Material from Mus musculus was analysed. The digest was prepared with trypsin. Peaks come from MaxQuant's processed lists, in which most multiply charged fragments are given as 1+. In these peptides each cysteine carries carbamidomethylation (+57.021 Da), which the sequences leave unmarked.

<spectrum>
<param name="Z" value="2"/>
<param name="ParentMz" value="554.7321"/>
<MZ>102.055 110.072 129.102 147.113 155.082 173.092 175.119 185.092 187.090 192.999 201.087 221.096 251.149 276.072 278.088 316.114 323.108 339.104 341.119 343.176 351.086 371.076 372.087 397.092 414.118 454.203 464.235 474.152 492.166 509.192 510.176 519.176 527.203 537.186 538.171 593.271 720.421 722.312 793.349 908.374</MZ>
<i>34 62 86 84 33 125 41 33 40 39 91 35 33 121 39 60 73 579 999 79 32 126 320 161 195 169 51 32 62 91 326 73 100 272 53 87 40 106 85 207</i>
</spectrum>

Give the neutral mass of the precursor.
1107.450 Da, which is the difference m/z − 1.00728 multiplied by 2.

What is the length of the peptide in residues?
10 amino acid residues.

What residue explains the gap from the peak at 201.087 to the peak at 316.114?
Subtraction gives 115.027, which matches the residue mass of aspartate (D) (115.027).

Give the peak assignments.
175.12 = y1 | 593.27 = y5 | 722.31 = y6 | 793.35 = y7 | 908.37 = y8 | 201.09 = b2 | 316.11 = b3 | 173.09 = a2 | 102.06 = Imm-E

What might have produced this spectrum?
1. AEDAEEAMSR [99%]

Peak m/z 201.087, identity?
You are looking at b2 at m/z 201.087, which corresponds to the first 2 residues (AE), charge 1+.

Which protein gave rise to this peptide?
Testicular spindle-associated protein SHCBP1L (Shcbp1l, Q3TTP0), residues 122 to 131.

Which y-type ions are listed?
y1, y5, y6, y7 and y8.